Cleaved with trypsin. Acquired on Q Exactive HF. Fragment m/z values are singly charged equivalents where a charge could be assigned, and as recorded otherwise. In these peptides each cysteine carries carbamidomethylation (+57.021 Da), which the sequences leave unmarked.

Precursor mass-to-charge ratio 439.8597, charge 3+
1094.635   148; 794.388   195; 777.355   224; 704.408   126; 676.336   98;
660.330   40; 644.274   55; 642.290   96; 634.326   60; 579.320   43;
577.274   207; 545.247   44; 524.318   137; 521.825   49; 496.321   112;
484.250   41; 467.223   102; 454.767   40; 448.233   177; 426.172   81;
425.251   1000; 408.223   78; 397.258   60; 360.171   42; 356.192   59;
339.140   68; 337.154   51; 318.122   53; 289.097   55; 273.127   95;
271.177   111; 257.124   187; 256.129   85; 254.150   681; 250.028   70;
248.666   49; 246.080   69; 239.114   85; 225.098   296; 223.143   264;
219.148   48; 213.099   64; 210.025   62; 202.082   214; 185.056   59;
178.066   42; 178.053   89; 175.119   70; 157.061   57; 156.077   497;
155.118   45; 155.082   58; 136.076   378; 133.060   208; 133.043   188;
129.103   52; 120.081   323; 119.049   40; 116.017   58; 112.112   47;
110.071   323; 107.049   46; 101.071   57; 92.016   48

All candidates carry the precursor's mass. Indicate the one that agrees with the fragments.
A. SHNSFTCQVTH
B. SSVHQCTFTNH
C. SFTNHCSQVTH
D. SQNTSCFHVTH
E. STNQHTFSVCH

A, that is, SHNSFTCQVTH.

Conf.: secure
Peak identities: 101.071 is imm. Q | 110.071 is imm. H | 120.081 is imm. F | 133.043 is imm. C(cam) | 156.077 is y1 | 225.098 is b2 | 239.114 is y2-H2O | 257.124 is y2 | 339.140 is b3 | 356.192 is y3 | 426.172 is b4 | 467.223 is y4-NH3 | 484.250 is y4 | 644.274 is y5